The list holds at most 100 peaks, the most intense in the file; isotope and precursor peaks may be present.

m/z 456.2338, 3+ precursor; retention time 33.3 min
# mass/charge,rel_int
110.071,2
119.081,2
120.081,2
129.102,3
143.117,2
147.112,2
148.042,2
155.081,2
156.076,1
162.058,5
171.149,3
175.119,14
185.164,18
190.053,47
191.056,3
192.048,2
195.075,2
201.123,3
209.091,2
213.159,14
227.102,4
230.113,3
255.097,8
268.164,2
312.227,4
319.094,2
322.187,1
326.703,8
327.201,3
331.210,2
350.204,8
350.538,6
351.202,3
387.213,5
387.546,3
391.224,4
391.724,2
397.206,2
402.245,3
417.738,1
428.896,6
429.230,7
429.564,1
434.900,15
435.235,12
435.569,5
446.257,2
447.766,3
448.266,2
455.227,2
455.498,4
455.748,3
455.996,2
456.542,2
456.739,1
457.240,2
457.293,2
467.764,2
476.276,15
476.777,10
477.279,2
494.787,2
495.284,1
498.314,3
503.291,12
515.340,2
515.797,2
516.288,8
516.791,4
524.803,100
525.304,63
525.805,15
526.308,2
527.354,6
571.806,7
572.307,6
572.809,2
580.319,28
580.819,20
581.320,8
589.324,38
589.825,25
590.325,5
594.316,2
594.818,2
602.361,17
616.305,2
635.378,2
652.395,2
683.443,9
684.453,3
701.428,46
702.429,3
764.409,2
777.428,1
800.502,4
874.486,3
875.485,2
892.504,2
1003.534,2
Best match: (ac)-M(ox)EPGLEHALRR - 0.99
Modified residues: acetylation on the N-terminus and oxidation on M1 | Theoretical neutral mass: 1365.6823 Da | Share of listed intensity explained: 68% | Residues whose order the peaks leave open: A8-R10
Marked peaks: 110.071 imm H, 155.081 int. PG, 162.058 a1, 175.119 y1, 190.053 b1, 191.056 b1 13C, 209.091 int. EP-H2O, 227.102 int. EP, 255.097 b2-CH4SO, 268.164 int. PGL, 319.094 b2, 322.187 int. HAL, 326.703 y5^2, 327.201 y5^2 13C, 350.204 y9^3, 350.538 y9^3 13C, 391.224 y6^2, 391.724 y6^2 13C, 397.206 int. EPGL, 434.900 precursor-CH4SO^3, 435.235 precursor-CH4SO^3 13C, 435.569 precursor-CH4SO^3 13C2, 447.766 y7^2, 448.266 y7^2 13C, 467.764 y8-NH3^2, 476.276 y8^2, 476.777 y8^2 13C, 477.279 y8^2 13C2, 498.314 y4-NH3, 515.340 y4, 515.797 y9-H2O^2, 516.288 y9-NH3^2, 516.791 y9-NH3^2 13C, 524.803 y9^2, 525.304 y9^2 13C, 525.805 y9^2 13C2, 526.308 y9^2 13C3, 580.319 y10-H2O^2, 580.819 y10-H2O^2 13C, 581.320 y10-H2O^2 13C2, 589.324 y10^2, 589.825 y10^2 13C, 590.325 y10^2 13C2, 635.378 y5-NH3, 652.395 y5, 764.409 y6-NH3

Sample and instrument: Organism: Homo sapiens. Protein digestion was performed with trypsin. Fragment ions were generated by HCD.